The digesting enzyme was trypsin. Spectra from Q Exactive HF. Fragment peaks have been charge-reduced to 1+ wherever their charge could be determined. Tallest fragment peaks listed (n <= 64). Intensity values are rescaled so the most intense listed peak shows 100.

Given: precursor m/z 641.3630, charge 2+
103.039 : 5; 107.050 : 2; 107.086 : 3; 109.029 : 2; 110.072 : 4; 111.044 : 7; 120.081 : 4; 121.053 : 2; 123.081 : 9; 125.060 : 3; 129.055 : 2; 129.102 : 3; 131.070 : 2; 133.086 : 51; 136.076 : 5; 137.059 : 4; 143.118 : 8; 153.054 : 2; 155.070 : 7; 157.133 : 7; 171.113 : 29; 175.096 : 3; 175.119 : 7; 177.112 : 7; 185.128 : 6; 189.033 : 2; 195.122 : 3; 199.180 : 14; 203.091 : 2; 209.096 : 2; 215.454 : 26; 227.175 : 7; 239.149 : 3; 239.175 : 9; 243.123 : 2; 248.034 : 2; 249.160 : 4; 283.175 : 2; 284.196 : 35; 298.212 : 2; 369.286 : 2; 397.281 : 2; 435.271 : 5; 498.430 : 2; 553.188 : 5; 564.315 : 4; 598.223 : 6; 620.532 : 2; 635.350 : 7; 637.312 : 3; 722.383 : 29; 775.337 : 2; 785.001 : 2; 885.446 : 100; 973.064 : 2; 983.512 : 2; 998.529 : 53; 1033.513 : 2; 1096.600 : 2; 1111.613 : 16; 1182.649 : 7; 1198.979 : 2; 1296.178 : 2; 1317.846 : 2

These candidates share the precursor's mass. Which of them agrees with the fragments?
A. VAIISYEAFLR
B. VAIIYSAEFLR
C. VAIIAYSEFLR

B
Totals of matched b and y ions: 10 for A, 12 for B and 10 for C.

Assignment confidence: 0.99
Matched peaks:
  120.081 F immonium
  136.076 Y immonium
  143.118 a2
  157.133 internal AI-CO
  171.113 b2
  175.119 y1
  185.128 internal AI
  199.180 internal II-CO
  227.175 internal II
  284.196 b3
  298.212 internal AII
  369.286 a4
  397.281 b4
  435.271 y3
  564.315 y4
  635.350 y5
  722.383 y6
  885.446 y7
  998.529 y8
  1111.613 y9
  1182.649 y10